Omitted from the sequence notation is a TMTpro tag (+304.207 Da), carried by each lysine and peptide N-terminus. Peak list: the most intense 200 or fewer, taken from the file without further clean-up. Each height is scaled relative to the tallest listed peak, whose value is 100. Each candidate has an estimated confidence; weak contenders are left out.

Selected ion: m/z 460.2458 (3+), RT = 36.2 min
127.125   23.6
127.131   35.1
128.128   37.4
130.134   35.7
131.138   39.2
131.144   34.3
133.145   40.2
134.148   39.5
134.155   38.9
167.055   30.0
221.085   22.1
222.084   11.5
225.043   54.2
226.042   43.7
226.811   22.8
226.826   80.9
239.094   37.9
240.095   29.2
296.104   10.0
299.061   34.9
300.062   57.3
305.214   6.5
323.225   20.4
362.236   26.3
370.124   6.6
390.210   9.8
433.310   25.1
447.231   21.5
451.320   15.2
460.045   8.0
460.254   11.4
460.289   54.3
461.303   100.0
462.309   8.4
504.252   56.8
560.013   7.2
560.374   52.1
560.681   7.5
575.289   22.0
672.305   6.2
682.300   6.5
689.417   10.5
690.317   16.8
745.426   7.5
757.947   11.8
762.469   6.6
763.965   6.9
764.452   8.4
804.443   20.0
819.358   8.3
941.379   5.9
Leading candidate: GVVEDAGGTGGR - firm
Theoretical neutral mass: 1377.7173 Da | Precursor error: -1.2 ppm | Matched intensity: 45% | From protein: Penicillin-binding protein 1A (mrcA, Q6MRC8) | Residues: 756-767 | Organism: Bdellovibrio bacteriovorus | Measured neutral mass: 1377.716 Da | Order not shown by the fragments: T9-R12
Peak annotations:
127.125	reporter
127.131	reporter
128.128	reporter
130.134	reporter
131.138	reporter
131.144	reporter
133.145	reporter
134.148	reporter
134.155	reporter
305.214	tag ion
362.236	b1
390.210	y4
433.310	a2
447.231	y5
504.252	y6
560.374	b3
575.289	y7
672.305	y8-H2O
689.417	b4
690.317	y8
804.443	b5
819.358	y9

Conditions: The material is from Bdellovibrio bacteriovorus HD100. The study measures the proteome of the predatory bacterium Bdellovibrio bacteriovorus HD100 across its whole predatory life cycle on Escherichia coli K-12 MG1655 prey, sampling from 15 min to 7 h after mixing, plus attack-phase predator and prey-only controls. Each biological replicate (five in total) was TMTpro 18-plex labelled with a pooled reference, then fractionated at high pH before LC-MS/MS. The sample: strain: HD100 and K-12 MG1655; material: cell pellet; genotype: wild type; medium: Ca/HEPES buffer. The proteins were cleaved with trypsin. Recorded on Orbitrap Fusion Lumos.